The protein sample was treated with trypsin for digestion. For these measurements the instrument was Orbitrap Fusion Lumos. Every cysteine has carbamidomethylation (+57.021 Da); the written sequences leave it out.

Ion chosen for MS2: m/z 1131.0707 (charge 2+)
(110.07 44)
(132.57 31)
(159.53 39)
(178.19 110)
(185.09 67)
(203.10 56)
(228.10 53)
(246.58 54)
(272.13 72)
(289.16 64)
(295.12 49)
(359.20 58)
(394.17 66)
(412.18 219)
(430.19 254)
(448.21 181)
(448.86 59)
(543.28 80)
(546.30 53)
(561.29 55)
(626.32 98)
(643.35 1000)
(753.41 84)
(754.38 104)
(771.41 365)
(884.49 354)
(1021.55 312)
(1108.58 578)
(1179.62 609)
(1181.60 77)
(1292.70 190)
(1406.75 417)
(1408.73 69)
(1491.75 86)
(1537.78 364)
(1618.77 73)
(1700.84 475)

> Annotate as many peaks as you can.
289.16 -> y2, 546.30 -> y5, 643.35 -> y6, 771.41 -> y7, 884.49 -> y8, 1021.55 -> y9, 1108.58 -> y10, 1179.62 -> y11, 1292.70 -> y12, 1406.75 -> y13, 1537.78 -> y14, 1700.84 -> y15, 203.10 -> b2, 448.21 -> b5, 561.29 -> b6, 1618.77 -> b15, 626.32 -> y6-17, 753.41 -> y7-18, 754.38 -> y7-17, 185.09 -> b2-18, 272.13 -> b3-18, 430.19 -> b5-18, 543.28 -> b6-18, 110.07 -> H immonium

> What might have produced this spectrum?
TTSSAIYMNLASHIQPGTVNR (high)

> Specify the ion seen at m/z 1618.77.
m/z 1618.77 is assigned as b15, that is, the first 15 residues (TTSSAIYMNLASHIQ), charge 1+.

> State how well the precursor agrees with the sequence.
The error is -0.1 ppm relative to the theoretical m/z of 1131.0708.

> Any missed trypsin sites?
Missed sites: 0.